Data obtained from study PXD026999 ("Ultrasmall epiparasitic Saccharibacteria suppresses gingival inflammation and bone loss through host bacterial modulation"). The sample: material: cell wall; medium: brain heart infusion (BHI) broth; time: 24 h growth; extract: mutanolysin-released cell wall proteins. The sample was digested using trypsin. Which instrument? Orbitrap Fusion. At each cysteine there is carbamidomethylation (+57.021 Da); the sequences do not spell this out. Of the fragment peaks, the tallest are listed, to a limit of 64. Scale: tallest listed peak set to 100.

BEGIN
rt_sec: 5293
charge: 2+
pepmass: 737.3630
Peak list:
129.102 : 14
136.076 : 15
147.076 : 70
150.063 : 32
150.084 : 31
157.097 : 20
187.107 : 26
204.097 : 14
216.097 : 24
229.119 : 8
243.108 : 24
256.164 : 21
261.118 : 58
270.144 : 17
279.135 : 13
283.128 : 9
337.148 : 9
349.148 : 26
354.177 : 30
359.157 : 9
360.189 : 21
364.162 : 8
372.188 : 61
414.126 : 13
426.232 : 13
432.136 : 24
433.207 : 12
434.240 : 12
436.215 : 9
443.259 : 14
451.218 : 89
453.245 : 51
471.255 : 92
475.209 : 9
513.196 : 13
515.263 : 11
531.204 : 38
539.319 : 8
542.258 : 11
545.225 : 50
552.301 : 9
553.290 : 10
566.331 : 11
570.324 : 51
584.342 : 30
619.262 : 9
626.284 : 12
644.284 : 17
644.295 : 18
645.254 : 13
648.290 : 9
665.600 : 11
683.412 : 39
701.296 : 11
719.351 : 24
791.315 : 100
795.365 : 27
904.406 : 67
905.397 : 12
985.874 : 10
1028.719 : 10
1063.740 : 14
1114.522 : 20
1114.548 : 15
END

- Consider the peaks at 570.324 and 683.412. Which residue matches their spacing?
  The step is 113.088; leucine or isoleucine (L/I) has residue mass 113.084 and matches it.

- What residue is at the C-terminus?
  Alanine (A)

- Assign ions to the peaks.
  * 147.076 = y2
* 204.097 = y3
* 261.118 = y4
* 360.189 = y5
* 475.209 = y6
* 619.262 = y8
* 791.315 = y10
* 904.406 = y11
* 187.107 = b2
* 372.188 = b4
* 471.255 = b5
* 570.324 = b6
* 683.412 = b7
* 1114.548 = b12
* 243.108 = y4-H2O
* 354.177 = b4-H2O
* 453.245 = b5-H2O
* 553.290 = b6-NH3
* 443.259 = a5
* 129.102 = int GV-CO
* 157.097 = int GV
* 216.097 = int SQ
* 256.164 = int GVV
* 359.157 = int GSDV

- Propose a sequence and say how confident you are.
  VSQGVVIGDGSDVGGGA, 0.99

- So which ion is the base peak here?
  For m/z 791.315, the assignment is y10: the last 10 residues (GDGSDVGGGA), charge 1+.